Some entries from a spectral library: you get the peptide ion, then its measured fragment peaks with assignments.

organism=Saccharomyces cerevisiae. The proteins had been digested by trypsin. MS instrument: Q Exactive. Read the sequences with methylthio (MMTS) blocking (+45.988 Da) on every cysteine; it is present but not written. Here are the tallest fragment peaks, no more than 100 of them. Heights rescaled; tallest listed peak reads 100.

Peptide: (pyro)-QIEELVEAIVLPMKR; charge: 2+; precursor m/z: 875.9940
1540.626 / 14; 1453.594 / 3; 1268.774 / 8 (y11);
1267.520 / 25; 1155.689 / 38 (y10); 1104.454 / 16;
1056.620 / 76 (y9); 1008.523 / 7 (b9); 989.431 / 11;
929.580 / 7; 927.578 / 45 (y8); 895.435 / 15 (b8);
856.541 / 31 (y7); 824.400 / 20 (b7); 746.342 / 10;
743.458 / 43 (y6); 701.406 / 4; 695.357 / 29 (b6);
644.389 / 35 (y5); 596.381 / 3; 596.291 / 48 (b5);
583.283 / 4; 568.295 / 9 (a5); 550.286 / 4;
531.306 / 56 (y4); 514.279 / 3 (y4-NH3); 483.207 / 100 (b4);
465.192 / 3 (b4-H2O); 455.212 / 3 (a4); 413.237 / 2 (int(LVEA));
372.177 / 8 (int(IEE)); 363.199 / 9; 358.162 / 2;
354.165 / 33 (b3); 342.202 / 2 (int(ELV)); 326.170 / 4 (a3);
303.210 / 2 (y2); 282.182 / 2; 274.119 / 4;
259.092 / 40 (int(EE)); 246.123 / 5; 241.081 / 14 (int(EE-H2O));
229.118 / 3 (int(VE)); 225.123 / 7 (b2); 213.159 / 11 (int(LV));
211.144 / 2 (int(LP)); 199.180 / 2; 197.128 / 8 (a2);
185.164 / 11 (int(LV-CO)); 175.118 / 15 (y1); 173.092 / 2;
159.091 / 7; 136.075 / 4; 129.101 / 4
Estimated confidence: confident

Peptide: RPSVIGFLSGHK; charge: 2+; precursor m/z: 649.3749
1169.599 / 11; 1168.559 / 12; 1151.618 / 14 (b11);
1141.618 / 10; 1113.619 / 16; 1081.530 / 24;
1019.417 / 15; 1014.568 / 87 (b10); 1001.376 / 6;
1000.536 / 41; 986.579 / 17 (a10); 982.523 / 24;
957.544 / 21 (b9); 956.512 / 12; 953.465 / 22;
936.439 / 12; 918.370 / 19; 901.472 / 70;
883.458 / 40; 870.517 / 19 (b8); 859.413 / 34;
857.447 / 13; 842.524 / 11 (a8); 839.428 / 38;
788.388 / 71; 785.451 / 10; 770.378 / 69;
757.433 / 15 (b7); 745.400 / 7 (y7); 744.360 / 15;
701.356 / 18; 683.349 / 9; 676.280 / 8;
653.348 / 54; 640.874 / 34; 640.383 / 36;
639.808 / 26; 631.780 / 9; 627.257 / 15;
626.275 / 16; 618.319 / 11; 606.365 / 9;
600.308 / 15; 585.325 / 29; 576.319 / 10 (b11 2+);
562.317 / 26 (y11-H2O 2+); 513.277 / 10; 490.284 / 27;
472.276 / 13; 441.174 / 15; 440.190 / 9;
428.224 / 16 (y4); 397.280 / 53; 396.153 / 9;
394.160 / 9; 376.150 / 12; 369.286 / 16;
361.244 / 34; 341.192 / 12 (b3); 327.130 / 19;
326.245 / 10; 325.186 / 23; 299.134 / 21;
298.212 / 100; 284.198 / 10; 284.170 / 18 (y2);
272.171 / 11; 266.161 / 14 (y2-H2O); 260.196 / 24;
256.093 / 14; 253.191 / 14; 243.109 / 10;
228.134 / 11; 216.098 / 21; 213.160 / 32;
212.103 / 21; 199.071 / 11; 198.087 / 22;
188.103 / 14; 187.144 / 11; 185.164 / 41;
185.128 / 96; 181.060 / 12; 175.119 / 10;
171.076 / 21; 170.093 / 10; 167.092 / 11;
159.091 / 17; 157.133 / 56; 157.108 / 14;
156.077 / 17; 147.112 / 86 (y1); 143.118 / 10;
136.075 / 22; 130.086 / 43 (y1-NH3); 129.102 / 55 (y1-H2O);
126.055 / 15; 110.071 / 100 (H immonium); 101.071 / 34;
97.478 / 9
Estimated confidence: confident

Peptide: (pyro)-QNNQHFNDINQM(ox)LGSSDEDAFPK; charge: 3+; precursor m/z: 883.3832
1550.736 / 32; 1449.700 / 21; 1391.676 / 7;
1336.610 / 56; 1335.626 / 21; 1319.572 / 9;
1318.625 / 13; 1208.527 / 37 (b10); 1207.583 / 49;
1206.590 / 27; 1199.654 / 23; 1189.574 / 9;
1165.529 / 33 (y11); 1108.507 / 56; 1107.511 / 36;
1095.451 / 35; 1094.462 / 44 (b9); 1090.500 / 9;
1089.502 / 8; 1052.449 / 75 (y10); 995.431 / 18 (y9);
981.373 / 73 (b8); 979.469 / 49; 978.472 / 28;
964.356 / 7 (b8-NH3); 908.392 / 9 (y8); 891.440 / 22;
866.347 / 9 (b7); 804.411 / 8; 752.307 / 9 (b6);
742.309 / 8 (b12 2+); 690.379 / 7; 668.783 / 16 (b11 2+);
605.244 / 21 (b5); 588.328 / 6; 558.311 / 8;
541.295 / 5; 540.301 / 15; 475.250 / 33;
462.270 / 14 (y4); 445.225 / 6; 443.247 / 5;
429.270 / 5; 427.215 / 7; 411.257 / 19;
391.231 / 14 (y3); 390.142 / 6 (int(NQM(ox))); 360.223 / 17;
344.180 / 29; 342.201 / 5; 316.184 / 37;
298.174 / 34; 246.180 / 9; 244.164 / 52 (y2);
243.131 / 6; 243.108 / 17; 226.154 / 6 (y2-H2O);
226.081 / 4 (b2); 215.138 / 72; 197.126 / 5;
187.143 / 100
Estimated confidence: confident

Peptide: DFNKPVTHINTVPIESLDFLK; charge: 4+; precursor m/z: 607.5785
1061.590 / 35 (y9); 964.531 / 18 (y8); 939.471 / 13 (b8);
851.450 / 90 (y7); 833.437 / 52 (y7-H2O); 745.396 / 14;
722.406 / 89 (y6); 683.857 / 38 (b12 2+); 670.372 / 16;
669.858 / 17; 634.319 / 66 (b11 2+); 625.316 / 100 (b11-H2O 2+);
584.300 / 20 (b10 2+ M+1); 583.800 / 19 (b10 2+); 526.778 / 13 (b9 2+);
522.290 / 58 (y4); 476.282 / 17; 470.240 / 11 (b8 2+);
427.180 / 11; 407.261 / 29 (y3); 377.143 / 12 (b3);
340.186 / 18 (int(PIE)); 316.150 / 17 (int(SLD)); 312.153 / 10;
263.102 / 41 (b2); 260.196 / 20 (y2); 239.094 / 19;
235.107 / 58 (a2); 233.163 / 13; 229.118 / 11 (int(LD));
226.118 / 12; 221.128 / 41; 216.098 / 10 (int(NT));
211.143 / 14 (int(PI)); 201.124 / 16 (int(VT)); 187.143 / 68;
183.149 / 74 (int(PI-CO)); 175.118 / 16; 173.128 / 45 (int(VT-CO))
Estimated confidence: confident

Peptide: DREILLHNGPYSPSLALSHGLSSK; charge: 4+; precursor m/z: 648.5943
1284.682 / 5; 1196.674 / 7 (y12); 1191.576 / 5;
1181.567 / 5; 1127.598 / 6 (b10-H2O); 1095.541 / 5;
1094.566 / 16; 1068.492 / 87; 1067.487 / 28;
1021.502 / 16; 1017.487 / 6; 1004.495 / 33;
1003.497 / 19; 1002.495 / 13; 993.518 / 18;
988.539 / 12; 953.464 / 14; 939.492 / 8;
899.493 / 17 (y9); 882.464 / 5 (b16 2+); 877.476 / 5 (b7);
849.966 / 12; 846.455 / 13; 839.427 / 5;
838.439 / 18 (b15-NH3 2+); 835.430 / 8; 828.452 / 24 (y8);
790.896 / 18 (b14 2+ M+1); 790.388 / 17 (b14 2+); 785.452 / 13;
781.391 / 20 (b14-H2O 2+); 779.384 / 6; 777.394 / 5;
754.901 / 5; 740.432 / 40 (b6); 721.391 / 23;
715.370 / 31 (y7); 698.855 / 7 (b12 2+ M+1); 698.348 / 7 (b12 2+);
690.407 / 6; 689.352 / 6 (b12-H2O 2+); 680.328 / 23;
630.326 / 14; 628.343 / 21 (y6); 627.346 / 14 (b5);
620.340 / 7; 599.339 / 6; 598.840 / 4 (y12 2+);
591.328 / 7; 590.332 / 15 (y12-NH3 2+); 569.376 / 14;
557.314 / 4; 535.258 / 13; 525.280 / 12;
524.779 / 5 (b9 2+); 519.290 / 22; 517.245 / 7;
514.255 / 5 (b4); 507.268 / 5; 501.278 / 6;
500.354 / 11; 496.271 / 5 (b8 2+); 491.284 / 16 (y5);
482.308 / 21; 473.273 / 4 (y5-H2O); 439.246 / 5 (b7 2+);
418.229 / 4; 407.264 / 5; 391.198 / 4;
390.202 / 5; 378.095 / 5; 346.182 / 5;
343.233 / 6; 299.171 / 5; 294.180 / 5;
290.185 / 6; 285.118 / 4; 277.153 / 6;
277.119 / 13; 260.197 / 5; 258.145 / 17 (int(GLS));
249.159 / 19; 244.165 / 5; 243.133 / 5;
240.133 / 5 (int(GLS-H2O)); 229.118 / 16; 228.133 / 5;
227.175 / 28; 215.139 / 6; 213.160 / 12;
202.082 / 5; 201.123 / 47; 200.140 / 4;
199.180 / 100; 199.107 / 5; 193.081 / 12;
187.144 / 27; 187.107 / 4; 185.165 / 7;
183.113 / 6
Estimated confidence: confident

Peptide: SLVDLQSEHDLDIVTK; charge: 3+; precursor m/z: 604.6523
1366.672 / 1; 1365.687 / 2; 1364.654 / 4;
1265.594 / 9; 1166.538 / 5; 1156.580 / 12 (y10);
1152.513 / 10; 1138.553 / 2; 1096.453 / 5;
1069.556 / 3 (y9); 1067.623 / 5; 1053.446 / 5;
1051.521 / 2; 1039.442 / 3; 1037.490 / 2;
940.513 / 7 (y8); 938.585 / 4; 938.421 / 5;
924.428 / 2; 922.496 / 1 (y8-H2O); 896.422 / 1;
851.548 / 2; 839.316 / 10; 825.327 / 2;
810.365 / 3; 806.412 / 12 (y14 2+); 803.456 / 6 (y7);
756.879 / 14 (y13 2+); 753.484 / 1; 752.288 / 2;
750.506 / 2; 749.366 / 1; 747.872 / 2 (y13-H2O 2+);
744.389 / 5; 740.369 / 1; 710.899 / 4;
710.411 / 1; 710.301 / 1; 699.368 / 8 (y12 2+);
697.277 / 3; 688.421 / 3 (y6); 655.377 / 2;
642.824 / 3 (y11 2+); 637.414 / 8; 634.312 / 5 (y11-NH3 2+);
633.819 / 3 (y11-H2O 2+); 585.313 / 2; 578.795 / 5 (y10 2+);
575.340 / 1 (y5); 534.313 / 1; 515.316 / 3;
500.357 / 8; 462.749 / 2; 460.312 / 7 (y4);
444.280 / 8; 391.196 / 1; 387.270 / 5;
357.174 / 3 (int(DLQ)); 347.229 / 8 (y3); 346.177 / 2;
334.177 / 4; 328.185 / 3 (int(LVD)); 319.210 / 1;
300.191 / 3 (b3); 288.203 / 3; 278.113 / 3;
258.145 / 2; 248.160 / 20 (y2); 242.149 / 5 (int(LQ));
240.134 / 3; 233.092 / 3; 230.151 / 4 (y2-H2O);
230.076 / 2; 229.118 / 4 (int(DL)); 228.134 / 1;
221.092 / 5; 215.138 / 7; 215.103 / 5 (int(VD));
213.160 / 3 (int(LV)); 203.066 / 1; 201.123 / 43 (b2);
200.139 / 1; 193.097 / 6; 187.144 / 22;
187.108 / 4 (int(VD-CO)); 185.164 / 5 (int(LV-CO)); 175.119 / 6;
173.128 / 100 (a2); 171.112 / 3; 169.097 / 2;
159.112 / 1; 147.112 / 11 (y1); 143.118 / 4;
142.122 / 1; 141.102 / 2; 136.075 / 23;
131.117 / 1; 130.086 / 7 (y1-NH3); 129.102 / 13 (y1-H2O);
128.106 / 3
Estimated confidence: confident